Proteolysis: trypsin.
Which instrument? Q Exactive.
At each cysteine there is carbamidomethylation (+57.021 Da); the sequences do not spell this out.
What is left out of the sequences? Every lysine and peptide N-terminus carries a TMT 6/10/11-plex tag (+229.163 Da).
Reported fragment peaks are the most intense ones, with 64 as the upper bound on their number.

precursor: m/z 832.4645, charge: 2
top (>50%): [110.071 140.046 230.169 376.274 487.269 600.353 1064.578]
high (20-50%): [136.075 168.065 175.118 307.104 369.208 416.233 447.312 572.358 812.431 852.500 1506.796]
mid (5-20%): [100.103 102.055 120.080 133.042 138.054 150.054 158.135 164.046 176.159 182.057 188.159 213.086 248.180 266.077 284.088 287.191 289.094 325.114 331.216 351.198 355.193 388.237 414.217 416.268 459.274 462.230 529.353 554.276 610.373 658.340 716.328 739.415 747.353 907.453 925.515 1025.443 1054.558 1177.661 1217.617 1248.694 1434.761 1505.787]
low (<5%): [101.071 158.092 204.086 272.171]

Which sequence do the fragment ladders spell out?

A precursor at m/z 832.4645 with charge 2+ means a neutral mass of 1662.914 Da.

The y series is read from the C-terminus and starts from water plus a proton (19.018):
y1 376.274: +357.256 = K(+229.16)
y2 447.312: +71.038 = A
y3 610.373: +163.061 = Y
y4 739.415: +129.042 = E
y5 852.500: +113.085 = L/I
y7 1064.578: +212.078 = a mass that would fit D + P
y8 1177.661: +113.083 = L/I
y9 1248.694: +71.033 = A
What is left from the last y ion to MH+: 415.23 = a mass that would fit W, or A + D, or E + G, after taking off the terminal +229.16

The b ladder begins at 1.007 (a proton) and is read from the N-terminus:
b1 287.191: +286.184 = G with the terminal +229.16
b2 416.233: +129.042 = E
b3 487.269: +71.036 = A
b4 600.353: +113.084 = L/I
b6 812.431: +212.078 = a mass that would fit D + P
b7 925.515: +113.084 = L/I
b8 1054.558: +129.043 = E
b9 1217.617: +163.059 = Y
Taking water and the last b ion from MH+ leaves 428.29 = a mass that would fit A + K(+229.16)

Partial sequence: GEAL(212.078 Da)LEYAK. Each L may be isoleucine.

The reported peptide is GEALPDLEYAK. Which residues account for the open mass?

PD weighs 212.080, for the gap of 212.078.
The peptide's calculated mass is 1662.923 Da.

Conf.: 99%
Labelled peaks:
102.055 → E immonium
136.075 → Y immonium
213.086 → PD internal
230.169 → cleaved tag
287.191 → b1
376.274 → y1
388.237 → a2
416.233 → b2
447.312 → y2
459.274 → a3
487.269 → b3
572.358 → a4
600.353 → b4
610.373 → y3
739.415 → y4
812.431 → b6
852.500 → y5
925.515 → b7
1054.558 → b8
1064.578 → y7
1177.661 → y8
1217.617 → b9
1248.694 → y9